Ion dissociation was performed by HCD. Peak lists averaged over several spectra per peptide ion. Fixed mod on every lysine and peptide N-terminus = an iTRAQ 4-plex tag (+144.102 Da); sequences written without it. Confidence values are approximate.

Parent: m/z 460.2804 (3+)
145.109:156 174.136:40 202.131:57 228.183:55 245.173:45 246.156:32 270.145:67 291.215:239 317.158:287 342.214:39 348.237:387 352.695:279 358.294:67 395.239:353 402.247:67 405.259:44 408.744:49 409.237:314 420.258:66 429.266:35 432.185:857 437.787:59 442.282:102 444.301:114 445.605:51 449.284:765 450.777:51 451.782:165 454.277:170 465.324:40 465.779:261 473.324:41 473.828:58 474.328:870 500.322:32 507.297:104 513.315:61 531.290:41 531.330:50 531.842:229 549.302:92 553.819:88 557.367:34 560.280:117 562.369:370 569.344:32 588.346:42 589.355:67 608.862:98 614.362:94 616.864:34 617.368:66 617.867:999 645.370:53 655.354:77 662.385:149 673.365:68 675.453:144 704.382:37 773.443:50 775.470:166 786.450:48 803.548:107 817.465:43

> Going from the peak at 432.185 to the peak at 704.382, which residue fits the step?
The peaks are 272.197 apart, matching lysine (K) with an iTRAQ 4-plex tag with residue mass 272.197.

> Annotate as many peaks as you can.
291.215 = y1 | 348.237 = y2 | 449.284 = y3 | 562.369 = y4 | 675.453 = y5 | 474.328 = y6++ | 531.842 = y7++ | 589.355 = y8++ | 202.131 = b1 | 317.158 = b2 | 432.185 = b3 | 704.382 = b4 | 352.695 = b4++ | 817.465 = b5 | 409.237 = b5++ | 465.779 = b6++ | 465.324 = y6-H2O++ | 507.297 = b7-H2O++ | 174.136 = a1 | 454.277 = p-H2O+++ | 145.109 = intact tag

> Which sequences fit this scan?
GDDKLLTGK, 99%

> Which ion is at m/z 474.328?
The ion at m/z 474.328 is y6++, corresponding to the last 6 residues (KLLTGK), charge 2+.

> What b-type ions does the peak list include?
b1, b2, b3, b4, b5 and b6.

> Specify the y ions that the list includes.
y1, y2, y3, y4, y5, y6, y7 and y8.